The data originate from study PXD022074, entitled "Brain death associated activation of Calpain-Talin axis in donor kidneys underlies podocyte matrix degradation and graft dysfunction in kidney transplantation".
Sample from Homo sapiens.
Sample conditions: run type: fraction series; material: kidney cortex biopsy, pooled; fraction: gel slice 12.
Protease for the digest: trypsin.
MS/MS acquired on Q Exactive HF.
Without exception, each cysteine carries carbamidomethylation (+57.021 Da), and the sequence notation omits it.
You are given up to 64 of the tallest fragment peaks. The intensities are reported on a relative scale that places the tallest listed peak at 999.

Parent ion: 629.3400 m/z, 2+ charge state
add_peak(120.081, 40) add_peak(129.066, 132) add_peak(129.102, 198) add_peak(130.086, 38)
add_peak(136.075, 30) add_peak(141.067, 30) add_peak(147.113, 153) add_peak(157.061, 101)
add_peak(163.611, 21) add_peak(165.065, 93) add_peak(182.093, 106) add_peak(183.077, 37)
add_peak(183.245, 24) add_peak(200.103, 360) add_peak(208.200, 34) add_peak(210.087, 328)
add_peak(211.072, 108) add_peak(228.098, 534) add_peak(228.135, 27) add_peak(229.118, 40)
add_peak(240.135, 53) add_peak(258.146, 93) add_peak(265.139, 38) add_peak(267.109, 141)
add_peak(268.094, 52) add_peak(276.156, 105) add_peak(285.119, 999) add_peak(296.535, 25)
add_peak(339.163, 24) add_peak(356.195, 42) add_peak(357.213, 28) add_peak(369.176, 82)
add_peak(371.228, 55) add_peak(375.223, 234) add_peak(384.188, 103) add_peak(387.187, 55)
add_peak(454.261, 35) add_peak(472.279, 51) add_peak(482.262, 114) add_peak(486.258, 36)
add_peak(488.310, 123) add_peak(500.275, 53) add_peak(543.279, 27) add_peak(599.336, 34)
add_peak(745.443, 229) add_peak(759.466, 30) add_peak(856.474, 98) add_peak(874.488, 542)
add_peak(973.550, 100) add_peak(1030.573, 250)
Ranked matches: {"[Acetyl]-NAGVEGSLIVEK": "fair"}
Precursor neutral mass: 1256.665 Da
Annotation: 147.113 = y1; 276.156 = y2; 375.223 = y3; 488.310 = y4; 745.443 = y7; 874.488 = y8; 973.550 = y9; 1030.573 = y10; 157.061 = b1; 228.098 = b2; 285.119 = b3; 384.188 = b4; 129.102 = y1-H2O; 130.086 = y1-NH3; 258.146 = y2-H2O; 357.213 = y3-H2O; 856.474 = y8-H2O; 210.087 = b2-H2O; 211.072 = b2-NH3; 267.109 = b3-H2O; 268.094 = b3-NH3; 129.066 = a1; 200.103 = a2; 356.195 = a4; 228.135 = int. AGV; 229.118 = int. VE; 371.228 = int. GSLI; 387.187 = int. EGSL